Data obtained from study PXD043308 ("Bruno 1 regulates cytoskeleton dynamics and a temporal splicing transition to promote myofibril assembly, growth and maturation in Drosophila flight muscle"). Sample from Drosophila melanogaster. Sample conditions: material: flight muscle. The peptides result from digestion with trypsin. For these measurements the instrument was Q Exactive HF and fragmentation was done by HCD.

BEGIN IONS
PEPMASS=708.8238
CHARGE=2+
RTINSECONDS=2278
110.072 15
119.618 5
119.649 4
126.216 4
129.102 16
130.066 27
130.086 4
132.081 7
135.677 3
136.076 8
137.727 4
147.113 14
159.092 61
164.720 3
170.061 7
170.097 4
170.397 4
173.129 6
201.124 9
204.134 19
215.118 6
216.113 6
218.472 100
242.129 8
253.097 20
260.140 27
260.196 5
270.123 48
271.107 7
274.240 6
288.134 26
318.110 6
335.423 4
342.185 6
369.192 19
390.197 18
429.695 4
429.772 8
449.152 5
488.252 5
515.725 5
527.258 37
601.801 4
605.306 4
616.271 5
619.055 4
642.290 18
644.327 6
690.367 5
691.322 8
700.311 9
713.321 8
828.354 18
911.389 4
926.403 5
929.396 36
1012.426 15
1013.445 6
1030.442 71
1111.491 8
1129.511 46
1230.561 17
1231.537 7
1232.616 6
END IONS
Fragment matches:
147.11,y1 +K
204.13,y2 +G
390.20,y4 +GE
527.26,y5 +H
642.29,y6 +D
713.32,y7 +A
828.35,y8 +D
929.40,y9 +T
1030.44,y10 +T
515.73,y10++
1129.51,y11 +V
1230.56,y12 +T
288.13,b2 +WT
488.25,b4 +VT
129.10,y1-H2O
130.09,y1-NH3
911.39,y9-H2O
1012.43,y10-H2O
270.12,b2-H2O
369.19,b3-H2O
260.14,a2
700.31,prec-NH3++
173.13,int TV-CO
201.12,int TV
110.07,imm H
159.09,imm W
Candidates:
1. WTVTTDADHGEGK (confident)
Elemental formula: C60H89N17O23
Theoretical neutral mass: 1415.6317 Da
Matched intensity: 63%
Backbone bonds with an ion: 11 of 12
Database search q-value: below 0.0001
Protein match: Complex I intermediate-associated protein 30, mitochondrial (NdufAF1, Q9VAI1)
Stretches of unproven order: G10-E11